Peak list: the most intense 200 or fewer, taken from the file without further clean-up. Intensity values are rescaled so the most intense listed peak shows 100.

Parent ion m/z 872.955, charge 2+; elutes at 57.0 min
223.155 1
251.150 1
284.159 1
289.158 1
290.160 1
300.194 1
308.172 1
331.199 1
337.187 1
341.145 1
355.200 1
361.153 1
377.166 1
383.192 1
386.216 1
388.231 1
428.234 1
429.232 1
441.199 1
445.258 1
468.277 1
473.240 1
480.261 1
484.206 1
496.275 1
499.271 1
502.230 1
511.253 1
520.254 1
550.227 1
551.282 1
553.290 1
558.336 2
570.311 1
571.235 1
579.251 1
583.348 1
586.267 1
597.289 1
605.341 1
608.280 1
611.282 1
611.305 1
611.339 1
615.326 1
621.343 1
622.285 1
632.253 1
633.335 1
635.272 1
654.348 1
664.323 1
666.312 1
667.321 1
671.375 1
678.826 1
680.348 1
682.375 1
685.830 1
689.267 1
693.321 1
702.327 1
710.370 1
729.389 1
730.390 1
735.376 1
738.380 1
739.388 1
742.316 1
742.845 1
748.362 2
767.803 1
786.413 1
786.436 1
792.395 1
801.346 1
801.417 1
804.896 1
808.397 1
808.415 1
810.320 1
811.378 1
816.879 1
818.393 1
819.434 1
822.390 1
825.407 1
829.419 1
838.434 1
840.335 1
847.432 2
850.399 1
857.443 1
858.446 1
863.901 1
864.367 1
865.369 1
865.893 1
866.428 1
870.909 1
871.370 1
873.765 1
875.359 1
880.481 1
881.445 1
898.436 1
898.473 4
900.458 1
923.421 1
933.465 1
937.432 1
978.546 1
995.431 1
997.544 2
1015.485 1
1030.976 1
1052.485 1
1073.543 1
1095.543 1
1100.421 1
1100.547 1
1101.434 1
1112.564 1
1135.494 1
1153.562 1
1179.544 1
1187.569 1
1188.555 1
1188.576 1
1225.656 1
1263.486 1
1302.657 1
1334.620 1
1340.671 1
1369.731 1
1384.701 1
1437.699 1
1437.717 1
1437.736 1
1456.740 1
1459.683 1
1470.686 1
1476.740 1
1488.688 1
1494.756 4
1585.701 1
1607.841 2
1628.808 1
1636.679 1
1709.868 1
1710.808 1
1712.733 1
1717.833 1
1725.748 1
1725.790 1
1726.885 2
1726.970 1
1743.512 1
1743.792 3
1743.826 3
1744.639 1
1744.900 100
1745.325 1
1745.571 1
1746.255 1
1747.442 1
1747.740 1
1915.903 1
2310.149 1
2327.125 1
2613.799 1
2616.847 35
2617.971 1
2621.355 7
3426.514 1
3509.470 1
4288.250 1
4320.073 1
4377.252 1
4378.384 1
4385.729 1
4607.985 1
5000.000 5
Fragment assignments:
y3 +GGR: 289.158
y4 +V: 388.231
y6 +IG: 558.336
y9 +AGD: 801.417
y10 +P: 898.473
y11 +V: 997.544
y11++: 499.271
y12 +D: 1112.564
y13 +I: 1225.656
y14 +D: 1340.671
y15 +P: 1437.736
y16 +G: 1494.756
y17 +I: 1607.841
b2 +HI: 251.150
b3 +G: 308.172
b5 +PD: 520.254
b6 +I: 633.335
b7 +D: 748.362
b8 +V: 847.432
b12: 1187.569
b15 +IGV: 1456.740
y10-NH3: 881.445
y12-NH3: 1095.543
y15-H2O++: 710.370
y16-H2O: 1476.740
b6-H2O: 615.326
b8-H2O: 829.419
a2: 223.155
a6: 605.341
a8: 819.434
parent: 1744.900
b12 iso1: 1188.576
Plausible peptides:
* HIGPDIDVPAGDIGVGGR | 0.90
PTMs: none
Elemental formula: C75H121N23O25
Bonds covered: 12 of 17
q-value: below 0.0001
Measured neutral mass: 1743.895 Da

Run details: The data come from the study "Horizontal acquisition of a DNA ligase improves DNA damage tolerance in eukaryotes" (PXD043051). The sample comes from Adineta vaga. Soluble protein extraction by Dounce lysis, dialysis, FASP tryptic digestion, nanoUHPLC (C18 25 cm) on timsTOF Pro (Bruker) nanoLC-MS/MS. The protein sample was treated with trypsin for digestion. Acquired on timsTOF Pro.